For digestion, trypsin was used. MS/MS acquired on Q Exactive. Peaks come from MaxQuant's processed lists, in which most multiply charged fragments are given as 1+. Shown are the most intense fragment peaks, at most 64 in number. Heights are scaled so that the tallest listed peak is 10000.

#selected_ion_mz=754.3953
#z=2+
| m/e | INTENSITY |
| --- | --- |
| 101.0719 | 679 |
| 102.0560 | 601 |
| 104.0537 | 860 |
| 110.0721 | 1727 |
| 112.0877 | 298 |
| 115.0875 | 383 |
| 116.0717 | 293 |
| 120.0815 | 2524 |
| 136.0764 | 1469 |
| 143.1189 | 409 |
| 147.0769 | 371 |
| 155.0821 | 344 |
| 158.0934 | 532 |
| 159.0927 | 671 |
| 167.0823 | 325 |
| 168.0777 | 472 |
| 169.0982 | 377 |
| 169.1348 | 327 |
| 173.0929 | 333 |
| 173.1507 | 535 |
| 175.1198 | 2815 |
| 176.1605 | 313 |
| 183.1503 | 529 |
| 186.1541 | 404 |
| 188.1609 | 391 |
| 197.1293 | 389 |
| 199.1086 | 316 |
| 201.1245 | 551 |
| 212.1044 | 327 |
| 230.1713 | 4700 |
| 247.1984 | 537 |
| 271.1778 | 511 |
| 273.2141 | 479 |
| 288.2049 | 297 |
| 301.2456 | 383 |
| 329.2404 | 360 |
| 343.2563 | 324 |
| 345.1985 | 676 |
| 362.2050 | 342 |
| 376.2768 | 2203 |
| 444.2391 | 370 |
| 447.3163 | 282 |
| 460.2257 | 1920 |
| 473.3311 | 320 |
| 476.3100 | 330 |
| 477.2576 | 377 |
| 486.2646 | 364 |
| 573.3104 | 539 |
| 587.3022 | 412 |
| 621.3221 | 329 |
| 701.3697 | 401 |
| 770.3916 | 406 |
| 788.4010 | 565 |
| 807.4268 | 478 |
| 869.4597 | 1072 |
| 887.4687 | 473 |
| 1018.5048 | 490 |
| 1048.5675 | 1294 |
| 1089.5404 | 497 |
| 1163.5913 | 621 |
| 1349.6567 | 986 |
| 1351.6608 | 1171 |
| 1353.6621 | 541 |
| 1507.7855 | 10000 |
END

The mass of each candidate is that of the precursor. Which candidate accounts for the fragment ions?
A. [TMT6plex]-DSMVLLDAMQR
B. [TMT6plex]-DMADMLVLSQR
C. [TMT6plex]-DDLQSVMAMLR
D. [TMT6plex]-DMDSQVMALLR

Option: C; peptide: [TMT6plex]-DDLQSVMAMLR. Compare the matched b and y ions: 3 for A, 3 for B, 14 for C and 4 for D.

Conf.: confident, 99%
Annotation: 175.1198 y1 | 288.2049 y2 | 621.3221 y5 | 807.4268 y7 | 1048.5675 y9 | 1163.5913 y10 | 345.1985 b1 | 460.2257 b2 | 573.3104 b3 | 701.3697 b4 | 788.4010 b5 | 887.4687 b6 | 1018.5048 b7 | 1089.5404 b8 | 158.0934 y1-NH3 | 271.1778 y2-NH3 | 770.3916 b5-H2O | 869.4597 b6-H2O | 1507.7855 p | 101.0719 immonium Q | 104.0537 immonium M | 112.0877 immonium R-NH3 | 230.1713 intact tag